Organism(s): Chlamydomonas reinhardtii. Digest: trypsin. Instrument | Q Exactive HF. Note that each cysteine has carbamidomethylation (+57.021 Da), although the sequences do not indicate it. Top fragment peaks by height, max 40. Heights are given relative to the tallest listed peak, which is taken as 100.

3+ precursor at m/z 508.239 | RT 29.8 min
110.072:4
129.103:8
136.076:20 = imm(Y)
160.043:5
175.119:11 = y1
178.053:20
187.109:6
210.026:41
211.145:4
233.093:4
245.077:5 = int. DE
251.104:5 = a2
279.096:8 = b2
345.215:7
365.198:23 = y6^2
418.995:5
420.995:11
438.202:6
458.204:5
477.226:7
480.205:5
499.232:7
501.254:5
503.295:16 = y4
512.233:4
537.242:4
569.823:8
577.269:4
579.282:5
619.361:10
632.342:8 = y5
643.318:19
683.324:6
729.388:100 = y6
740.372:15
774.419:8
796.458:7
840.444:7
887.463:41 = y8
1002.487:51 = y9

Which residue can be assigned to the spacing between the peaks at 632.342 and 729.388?
The gap equals 97.046 and corresponds to proline (P), which has a residue mass of 97.053.

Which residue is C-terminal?
Arginine (R).

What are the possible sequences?
YDEIDSAPEEKAR
Assignment confidence: 99%

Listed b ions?
b2.

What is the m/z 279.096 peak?
At m/z 279.096: b2, corresponding to the first 2 residues (YD), charge 1+.